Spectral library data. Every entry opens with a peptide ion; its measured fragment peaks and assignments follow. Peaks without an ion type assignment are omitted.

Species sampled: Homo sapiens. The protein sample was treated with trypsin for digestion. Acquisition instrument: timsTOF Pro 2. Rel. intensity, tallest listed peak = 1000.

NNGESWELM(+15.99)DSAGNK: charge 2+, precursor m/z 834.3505
318.174 = 61 y3; 398.126 = 38 b4-NH3; 415.154 = 36 b4; 476.245 = 25 y5; 485.163 = 36 b5-NH3; 591.272 = 91 y6; 738.308 = 131 y7; 768.312 = 50 y14-H2O++; 777.326 = 35 y14++; 800.288 = 48 b7-NH3;
825.345 = 172 parent-H2O++; 851.389 = 118 y8; 913.367 = 24 b8-NH3; 980.430 = 158 y9; 1077.431 = 36 b9; 1166.508 = 167 y10; 1253.547 = 261 y11; 1382.585 = 37 y12; 1439.599 = 65 y13; 1667.692 = 1000 parent
Confidence: 99%

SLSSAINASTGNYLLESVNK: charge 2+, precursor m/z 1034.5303
446.225 = 107 b5; 559.300 = 114 b6; 576.299 = 56 y5; 656.321 = 38 b7-NH3; 673.343 = 26 b7; 727.371 = 48 b8-NH3; 744.399 = 135 b8; 802.461 = 71 y7; 965.530 = 40 y8; 1136.585 = 47 y10;
1237.639 = 78 y11; 1324.670 = 175 y12; 1395.729 = 27 y13; 1509.753 = 110 y14; 1867.945 = 109 y18; 2068.065 = 1000 parent
Confidence: 99%

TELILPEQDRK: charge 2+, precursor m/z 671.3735
303.212 = 21 y2; 326.166 = 21 b3-H2O; 344.181 = 88 b3; 429.270 = 64 a4; 443.238 = 26 y7++; 457.266 = 78 b4; 542.354 = 34 a5; 552.339 = 48 b5-H2O; 570.341 = 85 b5; 675.335 = 73 y5;
755.375 = 76 y6-NH3; 772.397 = 1000 y6; 885.475 = 650 y7; 998.561 = 124 y8; 1111.646 = 105 y9
Confidence: 99%